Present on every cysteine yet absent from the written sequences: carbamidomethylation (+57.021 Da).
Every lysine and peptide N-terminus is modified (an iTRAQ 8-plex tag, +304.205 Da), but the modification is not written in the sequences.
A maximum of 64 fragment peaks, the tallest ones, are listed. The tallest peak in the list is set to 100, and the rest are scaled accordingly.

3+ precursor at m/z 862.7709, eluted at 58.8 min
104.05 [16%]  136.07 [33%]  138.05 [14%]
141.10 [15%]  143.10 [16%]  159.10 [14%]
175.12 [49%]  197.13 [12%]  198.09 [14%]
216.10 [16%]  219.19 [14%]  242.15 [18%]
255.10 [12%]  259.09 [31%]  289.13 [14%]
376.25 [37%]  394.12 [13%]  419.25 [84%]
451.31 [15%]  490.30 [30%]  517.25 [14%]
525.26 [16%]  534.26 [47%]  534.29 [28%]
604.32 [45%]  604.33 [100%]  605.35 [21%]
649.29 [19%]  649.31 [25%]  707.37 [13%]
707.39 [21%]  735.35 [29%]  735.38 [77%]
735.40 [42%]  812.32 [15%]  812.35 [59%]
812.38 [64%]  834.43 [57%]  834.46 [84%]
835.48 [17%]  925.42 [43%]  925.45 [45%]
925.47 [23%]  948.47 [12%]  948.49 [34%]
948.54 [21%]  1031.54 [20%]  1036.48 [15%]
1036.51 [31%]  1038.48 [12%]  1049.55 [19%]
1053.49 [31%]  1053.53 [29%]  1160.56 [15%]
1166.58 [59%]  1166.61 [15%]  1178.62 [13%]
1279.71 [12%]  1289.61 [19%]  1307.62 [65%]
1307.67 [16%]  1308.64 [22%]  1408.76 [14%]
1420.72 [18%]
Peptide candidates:
#1 ANNMVNTEEILQLYDDLMR (confident)
Modifications: only the fixed ones
Theoretical neutral mass: 2585.2772 Da
Bonds covered: 16 of 18
Order not shown by the fragments: L17-M18
Assignments: 175.12 y(1); 419.25 y(3); 534.26 y(4); 649.29 y(5); 812.35 y(6); 925.45 y(7); 1053.49 y(8); 1166.58 y(9); 376.25 b(1); 490.30 b(2); 604.33 b(3); 735.38 b(4); 834.46 b(5); 948.49 b(6); 1049.55 b(7); 1307.62 b(9); 1420.72 b(10); 289.13 y(2)-NH3; 517.25 y(4)-NH3; 1036.48 y(8)-NH3; 1031.54 b(7)-H2O; 1160.56 b(8)-H2O; 1289.61 b(9)-H2O; 198.09 internal-NT-H2O; 216.10 internal-NT; 242.15 internal-LQ; 259.09 internal-EE; 394.12 internal-YDD; 104.05 M immonium; 136.07 Y immonium

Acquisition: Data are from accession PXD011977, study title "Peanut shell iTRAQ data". Source organism: Arachis hypogaea. The sample: run type: fraction series; material: shell; extract: high-pH reversed-phase peptide fraction; itraq channels: mixed treatment conditions. Protease: trypsin. The instrument was TripleTOF 5600.